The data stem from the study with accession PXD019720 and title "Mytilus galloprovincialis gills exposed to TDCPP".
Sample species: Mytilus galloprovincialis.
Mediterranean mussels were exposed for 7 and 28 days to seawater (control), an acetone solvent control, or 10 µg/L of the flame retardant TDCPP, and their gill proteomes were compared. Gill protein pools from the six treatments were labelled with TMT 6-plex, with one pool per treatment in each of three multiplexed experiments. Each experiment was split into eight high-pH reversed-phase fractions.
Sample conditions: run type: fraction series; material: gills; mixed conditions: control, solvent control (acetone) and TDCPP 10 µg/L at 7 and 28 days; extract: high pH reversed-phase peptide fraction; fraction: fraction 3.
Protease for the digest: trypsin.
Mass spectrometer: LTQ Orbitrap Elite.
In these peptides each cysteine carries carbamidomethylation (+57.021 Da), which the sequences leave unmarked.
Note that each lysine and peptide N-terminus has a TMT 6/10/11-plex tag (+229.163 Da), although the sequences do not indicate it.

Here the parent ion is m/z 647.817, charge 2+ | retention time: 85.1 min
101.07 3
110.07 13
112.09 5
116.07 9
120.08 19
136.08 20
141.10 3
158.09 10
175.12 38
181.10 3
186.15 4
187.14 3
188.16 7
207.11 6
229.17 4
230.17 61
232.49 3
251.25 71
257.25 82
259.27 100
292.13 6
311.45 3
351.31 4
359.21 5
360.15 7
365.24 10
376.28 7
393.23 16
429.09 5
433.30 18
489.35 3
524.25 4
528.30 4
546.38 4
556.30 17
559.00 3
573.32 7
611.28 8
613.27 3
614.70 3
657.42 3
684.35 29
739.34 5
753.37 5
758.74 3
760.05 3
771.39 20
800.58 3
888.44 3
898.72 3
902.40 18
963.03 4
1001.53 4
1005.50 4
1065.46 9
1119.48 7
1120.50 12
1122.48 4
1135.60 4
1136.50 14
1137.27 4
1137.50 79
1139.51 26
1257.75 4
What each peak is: 175.12: y1 | 524.25: y4 | 611.28: y5 | 739.34: y6 | 902.40: y7 | 393.23: b1 | 556.30: b2 | 684.35: b3 | 771.39: b4 | 158.09: y1-NH3 | 360.15: y3-NH3 | 753.37: b4-H2O | 365.24: a1 | 528.30: a2 | 101.07: immonium Q | 112.09: immonium R-NH3 | 120.08: immonium F | 136.08: immonium Y | 230.17: tag ion
Top candidate: YYQSFSDR
Match confidence: firm, 99%
Alternative assignments: none found
PTMs: only the fixed ones
Bonds covered: 5 of 7
Taxon: Mytilus galloprovincialis
Measured neutral mass: 1293.619 Da
Stretches of unproven order: F5-D7